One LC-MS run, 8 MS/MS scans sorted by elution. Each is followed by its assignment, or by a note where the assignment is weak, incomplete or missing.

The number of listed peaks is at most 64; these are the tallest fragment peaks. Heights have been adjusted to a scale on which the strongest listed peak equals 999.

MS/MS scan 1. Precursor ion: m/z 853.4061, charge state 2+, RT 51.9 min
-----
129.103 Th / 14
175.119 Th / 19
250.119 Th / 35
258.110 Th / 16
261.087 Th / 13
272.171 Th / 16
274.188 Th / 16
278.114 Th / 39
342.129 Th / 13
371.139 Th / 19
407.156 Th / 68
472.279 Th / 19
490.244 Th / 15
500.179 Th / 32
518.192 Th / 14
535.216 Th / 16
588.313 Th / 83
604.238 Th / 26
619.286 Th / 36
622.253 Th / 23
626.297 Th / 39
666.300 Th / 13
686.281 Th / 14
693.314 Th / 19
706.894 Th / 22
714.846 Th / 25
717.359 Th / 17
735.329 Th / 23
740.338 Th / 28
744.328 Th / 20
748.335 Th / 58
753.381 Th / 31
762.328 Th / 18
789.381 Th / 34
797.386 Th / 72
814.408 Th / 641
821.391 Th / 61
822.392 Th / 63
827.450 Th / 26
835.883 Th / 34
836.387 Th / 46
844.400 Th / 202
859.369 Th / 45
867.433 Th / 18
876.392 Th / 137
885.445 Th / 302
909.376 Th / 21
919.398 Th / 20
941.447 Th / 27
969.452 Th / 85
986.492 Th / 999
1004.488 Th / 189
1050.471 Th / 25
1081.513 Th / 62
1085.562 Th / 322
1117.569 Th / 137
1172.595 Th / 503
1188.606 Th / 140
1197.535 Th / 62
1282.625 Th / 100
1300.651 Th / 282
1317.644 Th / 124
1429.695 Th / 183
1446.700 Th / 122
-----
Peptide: QMQ(+0.98)EALKQEEMSPR
Certainty: 60%
Could also be: Q(+0.98)MQEALKQEEMSPR - 30%
Precursor neutral mass: 1704.798 Da
Peak labels, assuming the first: 175.119: y1; 272.171: y2; 371.139: b3-H2O; 490.244: y4; 500.179: b4-H2O; 518.192: b4; 619.286: y5; 714.846: y12-H2O^2+; 748.335: y6; 789.381: y13^2+; 844.400: p-H2O^2+; 859.369: y7-NH3; 876.392: y7; 941.447: b8-NH3; 1004.488: y8; 1117.569: y9; 1188.606: y10; 1317.644: y11; 1446.700: y12

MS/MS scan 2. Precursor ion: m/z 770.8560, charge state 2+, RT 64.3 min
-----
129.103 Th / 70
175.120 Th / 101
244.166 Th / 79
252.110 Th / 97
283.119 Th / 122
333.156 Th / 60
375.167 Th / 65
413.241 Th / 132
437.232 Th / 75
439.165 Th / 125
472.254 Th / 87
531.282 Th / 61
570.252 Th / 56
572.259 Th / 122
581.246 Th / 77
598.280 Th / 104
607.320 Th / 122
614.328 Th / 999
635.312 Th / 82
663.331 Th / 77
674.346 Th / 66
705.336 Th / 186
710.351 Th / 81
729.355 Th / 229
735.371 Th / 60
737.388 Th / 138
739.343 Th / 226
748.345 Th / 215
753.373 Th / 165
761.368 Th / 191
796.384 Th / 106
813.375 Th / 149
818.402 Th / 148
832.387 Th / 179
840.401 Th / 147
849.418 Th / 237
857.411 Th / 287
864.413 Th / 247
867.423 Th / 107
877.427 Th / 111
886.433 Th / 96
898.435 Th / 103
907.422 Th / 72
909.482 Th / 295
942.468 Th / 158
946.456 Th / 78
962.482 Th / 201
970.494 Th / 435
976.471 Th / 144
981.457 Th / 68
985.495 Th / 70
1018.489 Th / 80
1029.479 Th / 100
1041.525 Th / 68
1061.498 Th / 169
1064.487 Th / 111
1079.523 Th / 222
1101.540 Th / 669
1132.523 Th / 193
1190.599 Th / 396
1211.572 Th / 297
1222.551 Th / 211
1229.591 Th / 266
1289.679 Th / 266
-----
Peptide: M(+15.99)YQMLQDPNVER as its M+1 isotope
Certainty: 99%
Could also be: none close
Bonds covered: 7 of 11; Precursor neutral mass: 1539.697 Da (M+1 peak)
Peak labels: 175.120: y1; 375.167: b3-CH4SO; 439.165: b3; 614.328: y5; 729.355: y6; 857.411: y7; 970.494: y8; 1101.540: y9; 1211.572: y10-H2O; 1229.591: y10

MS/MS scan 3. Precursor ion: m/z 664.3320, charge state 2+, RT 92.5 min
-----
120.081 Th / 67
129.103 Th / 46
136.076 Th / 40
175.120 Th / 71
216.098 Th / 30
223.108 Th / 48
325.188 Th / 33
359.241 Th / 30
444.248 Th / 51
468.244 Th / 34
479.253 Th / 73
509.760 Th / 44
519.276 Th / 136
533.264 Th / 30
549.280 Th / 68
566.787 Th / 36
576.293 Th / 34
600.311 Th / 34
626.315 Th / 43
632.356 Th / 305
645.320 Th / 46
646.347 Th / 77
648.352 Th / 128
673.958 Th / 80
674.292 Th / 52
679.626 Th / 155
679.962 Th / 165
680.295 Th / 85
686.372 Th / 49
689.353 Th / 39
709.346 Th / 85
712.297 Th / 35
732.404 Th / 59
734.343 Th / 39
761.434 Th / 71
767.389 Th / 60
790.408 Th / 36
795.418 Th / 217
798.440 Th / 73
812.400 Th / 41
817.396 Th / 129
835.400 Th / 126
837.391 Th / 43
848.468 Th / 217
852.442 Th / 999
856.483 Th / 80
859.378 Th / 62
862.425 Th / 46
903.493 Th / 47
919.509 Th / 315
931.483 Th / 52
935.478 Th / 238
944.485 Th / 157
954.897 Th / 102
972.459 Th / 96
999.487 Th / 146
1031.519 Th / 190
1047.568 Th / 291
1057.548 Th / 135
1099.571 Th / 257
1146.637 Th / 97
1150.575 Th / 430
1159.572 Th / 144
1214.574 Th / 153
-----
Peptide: IGGTM(+15.99)GYLC(+57.02)ALR
Certainty: 99%
Could also be: none close
Bonds covered: 8 of 11; Precursor neutral mass: 1326.649 Da
Peak labels: 136.076: Imm-Y; 175.120: y1; 216.098: GGT internal; 359.241: y3; 519.276: y4; 632.356: y5; 795.418: y6; 852.442: y7; 935.478: y8-CH4SO; 999.487: y8; 1150.575: y11-CH4SO; 1214.574: y11

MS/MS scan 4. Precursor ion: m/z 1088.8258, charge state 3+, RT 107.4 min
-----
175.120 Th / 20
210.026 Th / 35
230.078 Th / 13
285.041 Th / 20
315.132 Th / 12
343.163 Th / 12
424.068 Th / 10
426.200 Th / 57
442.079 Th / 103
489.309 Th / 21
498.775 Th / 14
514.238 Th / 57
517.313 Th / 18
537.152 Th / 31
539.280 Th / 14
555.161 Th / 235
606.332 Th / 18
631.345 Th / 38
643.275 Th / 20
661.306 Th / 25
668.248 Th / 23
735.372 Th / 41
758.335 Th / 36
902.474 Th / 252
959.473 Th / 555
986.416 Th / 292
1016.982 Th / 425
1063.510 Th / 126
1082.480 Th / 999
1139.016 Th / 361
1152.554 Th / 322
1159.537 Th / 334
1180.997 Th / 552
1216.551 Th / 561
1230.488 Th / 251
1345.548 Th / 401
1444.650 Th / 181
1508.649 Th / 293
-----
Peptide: NRQDEEVDEDDMLRLEEEDQQEQTLR as its M+2 isotope
Certainty: 90%
Could also be: none close
Bonds covered: 8 of 25; Precursor neutral mass: 3263.456 Da (M+2 peak)
Peak labels: 175.120: y1; 514.238: b4; 517.313: y4; 643.275: b5; 902.474: y7; 959.473: y15^2+; 986.416: b8; 1016.982: y16^2+; 1082.480: p-NH3^3+; 1139.016: y18^2+; 1180.997: b19^2+; 1230.488: b10

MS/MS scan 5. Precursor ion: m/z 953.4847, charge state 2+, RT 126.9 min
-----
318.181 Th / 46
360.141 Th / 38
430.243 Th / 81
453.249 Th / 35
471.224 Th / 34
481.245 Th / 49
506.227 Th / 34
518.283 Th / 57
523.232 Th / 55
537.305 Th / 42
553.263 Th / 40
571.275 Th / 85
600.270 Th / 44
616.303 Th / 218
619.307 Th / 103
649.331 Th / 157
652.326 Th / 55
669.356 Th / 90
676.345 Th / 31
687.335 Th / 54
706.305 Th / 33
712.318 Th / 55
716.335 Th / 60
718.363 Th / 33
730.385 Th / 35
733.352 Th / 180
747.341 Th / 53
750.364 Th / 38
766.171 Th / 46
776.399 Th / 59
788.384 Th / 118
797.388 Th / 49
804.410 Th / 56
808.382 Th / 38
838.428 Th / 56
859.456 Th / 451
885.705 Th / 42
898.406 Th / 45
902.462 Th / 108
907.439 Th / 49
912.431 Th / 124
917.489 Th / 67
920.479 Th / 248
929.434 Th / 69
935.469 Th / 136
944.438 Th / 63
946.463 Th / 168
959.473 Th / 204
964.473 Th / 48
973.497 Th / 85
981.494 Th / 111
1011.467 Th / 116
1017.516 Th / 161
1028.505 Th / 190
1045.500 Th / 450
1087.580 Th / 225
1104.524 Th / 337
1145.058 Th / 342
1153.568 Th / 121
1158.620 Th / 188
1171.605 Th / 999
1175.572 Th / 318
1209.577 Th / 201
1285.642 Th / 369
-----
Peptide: KTM(+15.99)EINPTNPIMEELK as its M+2 isotope
Certainty: 90%
Could also be: none close
Bonds covered: 7 of 15; Precursor neutral mass: 1904.955 Da (M+2 peak)
Peak labels: 471.224: PIME internal; 506.227: b4; 518.283: y4; 600.270: PIMEE internal; 619.307: b5; 649.331: y5; 669.356: b6-CH4SO; 716.335: b6-NH3; 733.352: b6; 859.456: y7; 920.479: p-CH4SO^2+; 973.497: y8; 981.494: b9-CH4SO; 1045.500: b9; 1171.605: y10; 1285.642: y11

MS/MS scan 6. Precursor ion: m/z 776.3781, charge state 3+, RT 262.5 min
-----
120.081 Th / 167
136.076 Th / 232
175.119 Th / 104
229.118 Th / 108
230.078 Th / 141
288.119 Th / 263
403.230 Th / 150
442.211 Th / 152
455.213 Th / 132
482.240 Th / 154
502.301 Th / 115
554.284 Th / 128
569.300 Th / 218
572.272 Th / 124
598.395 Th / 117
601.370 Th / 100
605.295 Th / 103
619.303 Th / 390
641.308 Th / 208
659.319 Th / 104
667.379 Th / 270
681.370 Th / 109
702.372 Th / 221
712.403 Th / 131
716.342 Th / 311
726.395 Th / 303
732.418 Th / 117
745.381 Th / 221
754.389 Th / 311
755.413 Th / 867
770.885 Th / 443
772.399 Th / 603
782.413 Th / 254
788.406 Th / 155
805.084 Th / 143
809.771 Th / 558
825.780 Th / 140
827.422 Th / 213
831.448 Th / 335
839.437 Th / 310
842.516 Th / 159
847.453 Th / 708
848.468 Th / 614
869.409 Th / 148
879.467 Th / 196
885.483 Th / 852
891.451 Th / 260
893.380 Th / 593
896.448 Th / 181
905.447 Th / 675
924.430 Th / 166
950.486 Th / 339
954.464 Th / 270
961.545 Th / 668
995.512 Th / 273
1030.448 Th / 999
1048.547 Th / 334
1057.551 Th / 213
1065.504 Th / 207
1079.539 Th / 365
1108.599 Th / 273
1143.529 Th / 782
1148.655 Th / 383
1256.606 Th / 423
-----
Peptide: AATC(+57.02)LPVEEVLLHGIDDAC(+57.02)SR as its M+1 isotope
Certainty: 90%
Could also be: none close
Bonds covered: 6 of 20; Precursor neutral mass: 2326.112 Da (M+1 peak)
Peak labels: 175.119: y1; 455.213: PVEE internal; 554.284: PVEEV internal; 572.272: y10^2+; 893.380: y8; 896.448: y16-H2O^2+; 905.447: y16^2+; 1030.448: y9; 1143.529: y10; 1256.606: y11

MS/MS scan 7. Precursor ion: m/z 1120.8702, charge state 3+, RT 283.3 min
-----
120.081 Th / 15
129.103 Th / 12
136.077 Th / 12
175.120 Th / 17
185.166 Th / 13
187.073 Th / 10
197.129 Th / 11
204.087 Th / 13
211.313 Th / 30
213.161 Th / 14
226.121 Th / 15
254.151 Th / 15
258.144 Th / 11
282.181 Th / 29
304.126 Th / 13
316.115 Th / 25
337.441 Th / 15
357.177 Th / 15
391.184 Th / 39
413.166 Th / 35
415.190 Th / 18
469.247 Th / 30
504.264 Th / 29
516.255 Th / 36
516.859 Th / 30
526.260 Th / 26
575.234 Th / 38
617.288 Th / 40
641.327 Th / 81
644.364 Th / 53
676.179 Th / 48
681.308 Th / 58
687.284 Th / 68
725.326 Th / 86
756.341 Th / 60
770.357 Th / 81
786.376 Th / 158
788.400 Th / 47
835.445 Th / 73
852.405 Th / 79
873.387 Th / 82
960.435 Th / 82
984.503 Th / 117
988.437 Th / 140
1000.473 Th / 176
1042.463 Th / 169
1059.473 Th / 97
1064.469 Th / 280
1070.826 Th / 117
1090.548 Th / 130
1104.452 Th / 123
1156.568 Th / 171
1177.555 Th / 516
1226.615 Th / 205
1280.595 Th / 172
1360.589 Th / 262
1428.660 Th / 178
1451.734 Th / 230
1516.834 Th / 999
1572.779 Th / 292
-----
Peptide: DKDVNDVSDSVEGIADEPALILFM(+15.99)EHLDEK as its M+1 isotope
Certainty: 90%
Could also be: none close
Bonds covered: 11 of 29; Precursor neutral mass: 3359.589 Da (M+1 peak)
Peak labels: 120.081: Imm-F; 129.103: y1-H2O; 226.121: b2-H2O; 258.144: y2-H2O; 282.181: PAL internal; 316.115: ADE internal; 357.177: GIAD internal; 391.184: y3; 413.166: ADEP internal; 504.264: y4; 641.327: y5; 687.284: b6; 770.357: y6; 786.376: b7; 873.387: b8; 988.437: b9; 1000.473: y8-CH4SO; 1064.469: y8; 1177.555: y9; 1360.589: b13; 1428.660: b26^2+

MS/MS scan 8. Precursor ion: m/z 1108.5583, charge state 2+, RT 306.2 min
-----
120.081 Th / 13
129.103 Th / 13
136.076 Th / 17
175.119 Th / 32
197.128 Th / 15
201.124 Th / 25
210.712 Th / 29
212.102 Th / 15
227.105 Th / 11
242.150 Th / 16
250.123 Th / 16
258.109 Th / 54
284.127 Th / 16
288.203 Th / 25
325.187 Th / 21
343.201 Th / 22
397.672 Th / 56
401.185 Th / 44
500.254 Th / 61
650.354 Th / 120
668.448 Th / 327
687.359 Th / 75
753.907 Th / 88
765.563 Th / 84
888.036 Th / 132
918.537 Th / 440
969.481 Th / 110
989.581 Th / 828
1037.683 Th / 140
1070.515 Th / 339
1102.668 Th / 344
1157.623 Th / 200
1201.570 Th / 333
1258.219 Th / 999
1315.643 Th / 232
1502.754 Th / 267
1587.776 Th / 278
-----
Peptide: AADIVSASWIMTGFDAYQLR as its M+1 isotope
Certainty: 90%
Could also be: none close
Bonds covered: 7 of 19; Precursor neutral mass: 2215.102 Da (M+1 peak)
Peak labels: 120.081: Imm-F; 136.076: Imm-Y; 175.119: y1; 258.109: b3; 288.203: y2; 969.481: y8; 1070.515: y9; 1201.570: y10; 1587.776: y13

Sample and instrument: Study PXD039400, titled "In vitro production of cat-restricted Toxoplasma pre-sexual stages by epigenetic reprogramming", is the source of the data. Species listed for the study: Homo sapiens and Toxoplasma gondii RH. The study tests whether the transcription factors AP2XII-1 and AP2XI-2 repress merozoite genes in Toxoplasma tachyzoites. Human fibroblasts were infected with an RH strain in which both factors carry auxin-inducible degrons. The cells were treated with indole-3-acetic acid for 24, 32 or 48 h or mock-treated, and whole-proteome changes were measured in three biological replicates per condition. Experimental condition: strain: RH AP2XII-1 mAID / AP2XI-2 mAID; material: infected human foreskin fibroblast cells; genotype: AP2XII-1 and AP2XI-2 conditional double knockdown (auxin-inducible degron); treatment: indole-3-acetic acid (AP2 depletion); time: 48 h; medium: DMEM with 10% fetal bovine serum. Enzyme used for proteolysis: trypsin. Recorded on Q Exactive HF.